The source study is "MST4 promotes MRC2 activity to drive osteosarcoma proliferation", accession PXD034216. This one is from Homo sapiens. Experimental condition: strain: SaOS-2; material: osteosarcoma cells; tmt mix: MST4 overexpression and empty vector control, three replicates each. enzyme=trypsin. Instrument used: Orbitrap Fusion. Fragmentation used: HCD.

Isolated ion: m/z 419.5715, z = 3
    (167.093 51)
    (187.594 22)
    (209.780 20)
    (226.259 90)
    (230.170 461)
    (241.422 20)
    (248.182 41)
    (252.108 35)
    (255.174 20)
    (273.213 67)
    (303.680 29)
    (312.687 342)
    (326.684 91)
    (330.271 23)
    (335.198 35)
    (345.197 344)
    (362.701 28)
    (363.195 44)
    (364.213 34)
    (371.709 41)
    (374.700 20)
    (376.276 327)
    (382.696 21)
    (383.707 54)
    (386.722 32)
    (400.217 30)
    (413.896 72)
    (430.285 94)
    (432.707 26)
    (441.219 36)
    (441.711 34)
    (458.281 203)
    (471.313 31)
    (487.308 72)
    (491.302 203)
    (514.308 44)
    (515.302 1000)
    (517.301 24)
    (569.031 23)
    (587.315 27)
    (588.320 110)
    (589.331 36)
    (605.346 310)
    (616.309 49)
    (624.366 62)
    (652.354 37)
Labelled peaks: 230.170 = tag ion, 252.108 = internal HN, 326.684 = b_4(2+), 345.197 = b_1, 362.701 = y_4-H2O(2+), 363.195 = y_4-NH3(2+), 371.709 = y_4(2+), 374.700 = b_5-H2O(2+), 376.276 = y_1, 383.707 = b_5(2+), 400.217 = y_5(2+), 413.896 = precursor-NH3(3+), 430.285 = a_2, 432.707 = b_6-NH3(2+), 441.219 = b_6(2+), 458.281 = b_2, 487.308 = a_3, 491.302 = y_2, 515.302 = b_3, 588.320 = y_3-NH3, 605.346 = y_3
Peptide: (tmt)-DLGHNDK(tmt) (0.99)
Chemical formula: C48[13C]8H91N13[15N]2O17; Theoretical neutral mass: 1255.6926 Da; Precursor mass error: +0.0 ppm; Matched intensity: 75%; Cleavages seen: 6 of 6; Organism: Homo sapiens; Stretches of unproven order: none